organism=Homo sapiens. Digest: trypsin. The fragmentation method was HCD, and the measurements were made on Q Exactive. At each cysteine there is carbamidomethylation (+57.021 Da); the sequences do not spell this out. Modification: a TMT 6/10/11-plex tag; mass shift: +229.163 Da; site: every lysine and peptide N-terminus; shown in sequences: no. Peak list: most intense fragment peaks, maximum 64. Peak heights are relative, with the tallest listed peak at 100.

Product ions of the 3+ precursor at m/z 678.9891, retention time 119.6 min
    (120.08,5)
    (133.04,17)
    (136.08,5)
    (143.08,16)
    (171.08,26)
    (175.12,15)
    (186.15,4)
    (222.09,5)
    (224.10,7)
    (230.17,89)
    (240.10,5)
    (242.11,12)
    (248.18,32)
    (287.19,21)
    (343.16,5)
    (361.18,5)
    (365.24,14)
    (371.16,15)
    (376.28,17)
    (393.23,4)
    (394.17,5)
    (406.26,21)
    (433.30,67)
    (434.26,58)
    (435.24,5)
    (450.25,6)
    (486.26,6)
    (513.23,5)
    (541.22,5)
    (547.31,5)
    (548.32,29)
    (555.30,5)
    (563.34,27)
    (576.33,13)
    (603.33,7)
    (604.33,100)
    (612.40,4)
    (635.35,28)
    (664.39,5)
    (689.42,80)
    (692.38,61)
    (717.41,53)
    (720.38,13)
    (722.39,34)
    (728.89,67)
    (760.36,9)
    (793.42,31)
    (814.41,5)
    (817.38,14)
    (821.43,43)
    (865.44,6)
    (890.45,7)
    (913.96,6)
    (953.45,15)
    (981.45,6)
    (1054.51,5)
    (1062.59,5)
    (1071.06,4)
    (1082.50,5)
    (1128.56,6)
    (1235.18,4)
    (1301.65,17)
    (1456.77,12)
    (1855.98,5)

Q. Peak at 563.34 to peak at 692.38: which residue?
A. The two peaks differ by 129.04; this matches glutamate (E), residue mass 129.04.

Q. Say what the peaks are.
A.
y1	376.28
y2	433.30
y3	548.32
y4	635.35
y5	722.39
y6	793.42
y7	953.45
y8	1054.51
b1	393.23
b2	450.25
b3	563.34
b4	692.38
b5	821.43
b6	981.45
b7	1082.50
a1	365.24
imm. C(cam)	133.04
imm. Y	136.08
whole tag	230.17

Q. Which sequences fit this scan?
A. YGLEECTCASSDGK (prob. 99%)

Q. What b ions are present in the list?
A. b1, b2, b3, b4, b5, b6 and b7.

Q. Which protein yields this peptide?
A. Disintegrin and metalloproteinase domain-containing protein 10 (ADAM10, O14672), residues 575 to 588.

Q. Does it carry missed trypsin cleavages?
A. None.